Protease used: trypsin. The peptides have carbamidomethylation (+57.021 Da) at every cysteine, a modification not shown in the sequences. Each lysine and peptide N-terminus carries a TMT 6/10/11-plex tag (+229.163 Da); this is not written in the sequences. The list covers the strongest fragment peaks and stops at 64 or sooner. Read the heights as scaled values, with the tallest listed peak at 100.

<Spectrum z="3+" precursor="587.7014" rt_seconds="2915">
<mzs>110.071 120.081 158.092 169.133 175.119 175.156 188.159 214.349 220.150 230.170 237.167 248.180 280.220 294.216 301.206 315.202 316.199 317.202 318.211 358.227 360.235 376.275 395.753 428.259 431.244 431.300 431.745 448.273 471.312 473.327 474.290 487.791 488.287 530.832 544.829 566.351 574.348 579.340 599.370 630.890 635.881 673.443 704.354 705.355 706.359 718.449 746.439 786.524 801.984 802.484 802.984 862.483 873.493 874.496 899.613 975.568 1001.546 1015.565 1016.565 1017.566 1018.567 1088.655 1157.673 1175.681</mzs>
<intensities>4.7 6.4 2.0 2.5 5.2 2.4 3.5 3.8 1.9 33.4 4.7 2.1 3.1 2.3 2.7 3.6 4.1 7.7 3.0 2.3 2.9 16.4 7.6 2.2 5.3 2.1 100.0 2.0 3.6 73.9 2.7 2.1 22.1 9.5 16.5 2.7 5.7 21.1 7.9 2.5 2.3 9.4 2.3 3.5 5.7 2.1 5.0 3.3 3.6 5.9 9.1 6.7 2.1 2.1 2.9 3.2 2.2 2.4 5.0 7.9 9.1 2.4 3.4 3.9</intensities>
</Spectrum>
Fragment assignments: 376.275 = y1 +K, 473.327 = y2 +P, 237.167 = y2^2+, 673.443 = y4 +SI, 786.524 = y5 +I, 899.613 = y6 +L, 294.216 = b1^2+ +K, 862.483 = b3 +CD, 431.745 = b3^2+, 975.568 = b4 +L, 488.287 = b4^2+, 1088.655 = b5 +I, 544.829 = b5^2+, 1175.681 = b6 +S, 1157.673 = b6-H2O, 579.340 = b6-H2O^2+, 635.881 = b7-H2O^2+, 230.170 = intact tag
Top hit: KCDLISIPK (very strong)
PTMs: only the fixed ones; Elemental formula: C71[13C]12H144N15[15N]3O20S; Theoretical neutral mass: 1760.0839 Da; Intensity explained: 64%; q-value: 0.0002; Protein: Coronin-1C (CORO1C, Q9ULV4); Protein positions: 419-427; Observed mass: 1760.082 Da